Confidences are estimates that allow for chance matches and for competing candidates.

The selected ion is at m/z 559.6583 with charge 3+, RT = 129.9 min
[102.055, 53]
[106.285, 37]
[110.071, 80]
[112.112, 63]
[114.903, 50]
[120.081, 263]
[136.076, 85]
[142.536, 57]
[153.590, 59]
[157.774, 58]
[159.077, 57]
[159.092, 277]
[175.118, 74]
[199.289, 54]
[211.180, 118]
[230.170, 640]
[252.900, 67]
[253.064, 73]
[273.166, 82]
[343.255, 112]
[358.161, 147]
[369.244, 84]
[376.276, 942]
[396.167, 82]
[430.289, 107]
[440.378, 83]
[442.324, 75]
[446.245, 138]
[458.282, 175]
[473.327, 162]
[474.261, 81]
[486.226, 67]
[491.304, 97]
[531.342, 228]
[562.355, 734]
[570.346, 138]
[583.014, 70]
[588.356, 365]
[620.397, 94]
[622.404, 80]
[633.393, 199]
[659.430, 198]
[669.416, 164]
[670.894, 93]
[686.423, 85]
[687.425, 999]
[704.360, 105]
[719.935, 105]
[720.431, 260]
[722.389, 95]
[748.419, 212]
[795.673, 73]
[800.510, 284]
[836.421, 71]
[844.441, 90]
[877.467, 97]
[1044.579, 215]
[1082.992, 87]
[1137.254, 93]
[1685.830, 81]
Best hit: [TMT6plex]-LTGSVLEDAWK[TMT6plex]
Match probability: 0.99
Modifications: a TMT 6/10/11-plex tag on the N-terminus and a TMT 6/10/11-plex tag on K11
Chemical formula: C71[13C]8H127N15[15N]2O22
Precursor mass error: -1.2 ppm
Cleavages seen: 8 of 10
Protein match: MIF4G domain-containing protein (PAIP1, A0ABI7ZJK7)
Organism: Felis catus
Residues the ladder does not order: T2-S4
Fragment matches:
ion	m/z
y1	376.276
y2	562.355
y3	633.393
y4	748.419
y5	877.467
b1	343.255
b4	588.356
b5	687.425
b6	800.510
b8	1044.579
y2-NH3²⁺	273.166
b4-H2O	570.346
b5-H2O	669.416
a3	473.327
a5	659.430
internal-TG	159.077
internal-LED	358.161
E immonium	102.055
W immonium	159.092
whole tag	230.170

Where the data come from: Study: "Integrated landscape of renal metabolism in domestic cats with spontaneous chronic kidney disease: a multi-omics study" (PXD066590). Sample: Felis catus. Conditions of this sample: material: kidney medulla. Enzyme: trypsin. The measurements were made on Orbitrap Fusion Lumos.